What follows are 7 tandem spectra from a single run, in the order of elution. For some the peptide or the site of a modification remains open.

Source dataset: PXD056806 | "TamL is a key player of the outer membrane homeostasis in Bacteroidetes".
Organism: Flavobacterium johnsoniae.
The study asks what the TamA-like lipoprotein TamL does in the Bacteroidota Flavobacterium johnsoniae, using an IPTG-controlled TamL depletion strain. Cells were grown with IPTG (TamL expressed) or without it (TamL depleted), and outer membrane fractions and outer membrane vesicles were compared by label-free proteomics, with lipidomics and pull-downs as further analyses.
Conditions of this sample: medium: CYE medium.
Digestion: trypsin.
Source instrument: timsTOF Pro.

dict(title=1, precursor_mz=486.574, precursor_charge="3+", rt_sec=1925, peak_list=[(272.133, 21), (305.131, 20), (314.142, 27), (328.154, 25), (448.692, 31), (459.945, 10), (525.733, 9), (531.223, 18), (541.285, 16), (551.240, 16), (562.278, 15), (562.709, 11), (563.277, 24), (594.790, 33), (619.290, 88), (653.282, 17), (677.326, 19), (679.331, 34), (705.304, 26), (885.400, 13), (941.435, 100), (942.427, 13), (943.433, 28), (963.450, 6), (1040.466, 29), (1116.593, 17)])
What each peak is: 562.28 = y4, 619.29 = y5 +G, 941.44 = y8 +GQH, 272.13 = y2-NH3
Peptide candidates:
  NGVFVGQHGSWNR | 90%

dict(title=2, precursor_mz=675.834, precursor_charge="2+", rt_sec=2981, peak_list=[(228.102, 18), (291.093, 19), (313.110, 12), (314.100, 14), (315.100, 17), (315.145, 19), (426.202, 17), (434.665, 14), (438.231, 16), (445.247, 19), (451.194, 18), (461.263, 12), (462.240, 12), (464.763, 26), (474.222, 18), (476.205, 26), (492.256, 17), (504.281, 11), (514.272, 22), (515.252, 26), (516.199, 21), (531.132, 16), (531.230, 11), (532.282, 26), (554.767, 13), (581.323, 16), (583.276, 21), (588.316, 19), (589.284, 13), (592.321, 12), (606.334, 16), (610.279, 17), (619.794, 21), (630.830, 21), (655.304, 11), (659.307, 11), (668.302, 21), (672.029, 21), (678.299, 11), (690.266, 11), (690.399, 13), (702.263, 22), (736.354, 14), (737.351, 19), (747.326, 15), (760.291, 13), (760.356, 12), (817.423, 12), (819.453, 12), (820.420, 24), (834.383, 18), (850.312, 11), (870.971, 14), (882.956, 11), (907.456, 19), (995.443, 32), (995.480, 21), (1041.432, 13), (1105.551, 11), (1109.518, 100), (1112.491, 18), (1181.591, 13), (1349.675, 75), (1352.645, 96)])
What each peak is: 461.26 = y4, 592.32 = y5 +M, 820.42 = y7 +DL, 907.46 = y8 +S, 1109.52 = y10 +DS, 610.28 = y11-H2O++, 426.20 = b4-H2O
Peptide candidates:
  IQDSSDLMNSIK | 90%

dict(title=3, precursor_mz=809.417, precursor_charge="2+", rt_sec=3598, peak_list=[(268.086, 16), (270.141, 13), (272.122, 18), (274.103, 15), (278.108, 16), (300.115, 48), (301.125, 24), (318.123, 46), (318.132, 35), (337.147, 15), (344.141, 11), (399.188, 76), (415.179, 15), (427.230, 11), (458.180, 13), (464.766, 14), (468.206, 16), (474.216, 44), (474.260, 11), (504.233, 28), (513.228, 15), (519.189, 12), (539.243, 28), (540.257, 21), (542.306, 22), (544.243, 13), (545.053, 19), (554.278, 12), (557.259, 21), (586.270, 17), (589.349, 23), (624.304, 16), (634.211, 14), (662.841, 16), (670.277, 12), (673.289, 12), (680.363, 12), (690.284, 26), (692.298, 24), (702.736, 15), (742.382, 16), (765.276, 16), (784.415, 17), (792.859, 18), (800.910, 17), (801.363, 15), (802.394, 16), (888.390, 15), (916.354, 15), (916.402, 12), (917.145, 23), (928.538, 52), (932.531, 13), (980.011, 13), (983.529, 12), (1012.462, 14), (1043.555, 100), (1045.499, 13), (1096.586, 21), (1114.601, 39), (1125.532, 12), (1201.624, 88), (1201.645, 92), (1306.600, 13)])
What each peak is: 589.35 = y5, 928.54 = y8 +PEI, 464.77 = y8++, 1043.56 = y9 +D, 1114.60 = y10 +A, 1201.62 = y11 +S, 318.13 = b3 +SET, 504.23 = b5 +VS, 690.28 = b7 +AD, 916.40 = b9 +PE, 1096.59 = y10-H2O, 300.12 = b3-H2O, 399.19 = b4-H2O, 557.26 = b6-H2O, 888.39 = a9, 800.91 = precursor-NH3++, 274.10 = internal SAD
Peptide candidates:
  SETVSADPEIVELTK | 99%

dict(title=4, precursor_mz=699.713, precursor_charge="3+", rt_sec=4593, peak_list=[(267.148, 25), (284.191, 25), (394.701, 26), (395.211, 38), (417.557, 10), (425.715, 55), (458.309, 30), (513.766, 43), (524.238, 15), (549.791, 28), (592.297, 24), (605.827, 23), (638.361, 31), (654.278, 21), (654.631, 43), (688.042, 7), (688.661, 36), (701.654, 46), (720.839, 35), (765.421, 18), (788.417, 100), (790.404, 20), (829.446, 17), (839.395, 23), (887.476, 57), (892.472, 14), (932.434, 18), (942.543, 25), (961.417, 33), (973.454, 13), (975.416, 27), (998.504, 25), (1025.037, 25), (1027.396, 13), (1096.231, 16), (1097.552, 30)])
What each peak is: 788.42 = y7, 887.48 = y8 +V, 513.77 = b9++, 1097.55 = b10 +A, 605.83 = b11++ +L
Peptide candidates:
  VGYHDLIIDALVPNSIETK | 60%
  something unlisted | 40%

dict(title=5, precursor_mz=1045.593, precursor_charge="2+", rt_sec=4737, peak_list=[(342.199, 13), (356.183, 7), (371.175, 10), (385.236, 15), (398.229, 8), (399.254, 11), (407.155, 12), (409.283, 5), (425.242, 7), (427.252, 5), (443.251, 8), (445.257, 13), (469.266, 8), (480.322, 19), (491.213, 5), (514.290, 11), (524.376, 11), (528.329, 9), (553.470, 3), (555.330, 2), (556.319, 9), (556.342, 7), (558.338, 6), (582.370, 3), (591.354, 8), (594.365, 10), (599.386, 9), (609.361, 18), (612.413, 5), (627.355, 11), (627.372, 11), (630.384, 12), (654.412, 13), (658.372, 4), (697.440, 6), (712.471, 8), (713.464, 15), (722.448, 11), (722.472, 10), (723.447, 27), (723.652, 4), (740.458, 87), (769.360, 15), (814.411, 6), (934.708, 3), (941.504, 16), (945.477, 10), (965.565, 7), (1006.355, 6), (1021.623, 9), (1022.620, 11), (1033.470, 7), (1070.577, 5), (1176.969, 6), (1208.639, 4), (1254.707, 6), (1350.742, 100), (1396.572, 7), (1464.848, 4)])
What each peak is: 941.50 = y8, 627.36 = y11++ +AIQ, 1350.74 = y12 +P, 443.25 = b4, 556.34 = b5 +L, 627.37 = b6 +A, 740.46 = b7 +I, 1021.62 = b10 +PAI, 425.24 = b4-H2O, 609.36 = b6-H2O, 722.45 = b7-H2O, 1022.62 = b10 isotope
Peptide candidates:
  ESLLLAIPAIQPVQNENLK | 90%

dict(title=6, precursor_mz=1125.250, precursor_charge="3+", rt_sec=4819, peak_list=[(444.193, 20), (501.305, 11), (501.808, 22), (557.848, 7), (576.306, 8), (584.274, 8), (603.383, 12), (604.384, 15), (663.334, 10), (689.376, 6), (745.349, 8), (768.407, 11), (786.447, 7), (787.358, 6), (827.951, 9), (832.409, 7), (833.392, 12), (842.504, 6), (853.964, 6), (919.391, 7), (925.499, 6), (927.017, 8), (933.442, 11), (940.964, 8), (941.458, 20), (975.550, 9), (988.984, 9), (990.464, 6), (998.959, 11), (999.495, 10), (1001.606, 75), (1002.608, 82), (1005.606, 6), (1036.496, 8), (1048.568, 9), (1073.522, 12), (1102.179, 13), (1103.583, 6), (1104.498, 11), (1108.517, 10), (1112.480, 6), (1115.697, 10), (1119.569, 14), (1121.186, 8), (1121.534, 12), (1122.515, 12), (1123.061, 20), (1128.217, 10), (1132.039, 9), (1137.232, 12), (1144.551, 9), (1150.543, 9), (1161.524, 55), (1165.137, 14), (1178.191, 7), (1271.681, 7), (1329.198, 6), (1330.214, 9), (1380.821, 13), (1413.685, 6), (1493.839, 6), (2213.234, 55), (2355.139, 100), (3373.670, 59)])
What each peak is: 603.38 = y5, 1001.61 = y9, 501.31 = y9++, 557.85 = y10++ +I, 1493.84 = y13 +DYT, 2213.23 = y21, 1271.68 = y24++ +TNN, 444.19 = b4, 933.44 = b9, 1161.52 = b11 +NN, 2355.14 = b23-H2O, 1119.57 = precursor-NH3+++, 1002.61 = y9 isotope
Peptide candidates:
  SC(+57.02)PVSSTITNNPPAVNAGIDYTIPISTPFVLK | 90%

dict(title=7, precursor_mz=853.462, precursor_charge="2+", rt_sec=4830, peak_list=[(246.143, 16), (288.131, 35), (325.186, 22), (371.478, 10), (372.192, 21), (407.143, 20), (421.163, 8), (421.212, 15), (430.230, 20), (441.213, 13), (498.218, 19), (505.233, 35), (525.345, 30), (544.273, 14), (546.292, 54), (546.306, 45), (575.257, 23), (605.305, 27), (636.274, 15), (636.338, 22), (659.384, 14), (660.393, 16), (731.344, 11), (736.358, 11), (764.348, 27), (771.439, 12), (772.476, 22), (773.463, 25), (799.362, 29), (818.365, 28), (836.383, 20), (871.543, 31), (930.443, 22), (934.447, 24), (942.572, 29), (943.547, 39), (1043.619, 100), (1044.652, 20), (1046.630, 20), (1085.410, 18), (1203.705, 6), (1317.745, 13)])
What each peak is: 546.31 = y6, 659.38 = y7 +L, 772.48 = y8 +I, 871.54 = y9 +V, 942.57 = y10 +A, 1043.62 = y11 +T, 505.23 = b4, 764.35 = b7 +SAT, 934.45 = b9 +AV, 372.19 = b3-H2O
Peptide candidates:
  EFLDSATAVILSAAAAR | 90%